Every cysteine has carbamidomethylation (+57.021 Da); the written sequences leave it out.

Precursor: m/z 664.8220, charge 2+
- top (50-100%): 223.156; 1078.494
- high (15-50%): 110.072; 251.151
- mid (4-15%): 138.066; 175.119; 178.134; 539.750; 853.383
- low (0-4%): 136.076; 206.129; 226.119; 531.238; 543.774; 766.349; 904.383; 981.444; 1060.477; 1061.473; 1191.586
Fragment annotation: y1 +R 175.119, y6 766.349, y7 +S 853.383, y8 +Q 981.444, y9 +P 1078.494, y9²⁺ 539.750, y10 +I 1191.586, b2 +HI 251.151, y9-H2O 1060.477, y9-NH3 1061.473, y9-NH3²⁺ 531.238, a2 223.156, internal-PQ 226.119, imm(H) 110.072, imm(Y) 136.076
Top candidate: HIPQSAQNYDR
Reliability: secure, 99%
PTMs: none
Calculated monoisotopic mass: 1327.6269 Da
Error: +1.9 ppm
Cleavages seen: 6 of 10
Protein match: Osmiophilic body protein G377 (PF3D7_1250100, Q8I4T3)
Location: 2997-3007
Neutral mass: 1327.629 Da

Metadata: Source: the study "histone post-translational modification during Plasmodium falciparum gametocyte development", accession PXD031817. The sample under study is from Plasmodium falciparum 3D7. The sample: strain: 3D7; material: gametocytes; extract: acid-extracted histones, in-gel digest. Proteins were proteolysed with trypsin. Instrument of acquisition: Q Exactive Plus.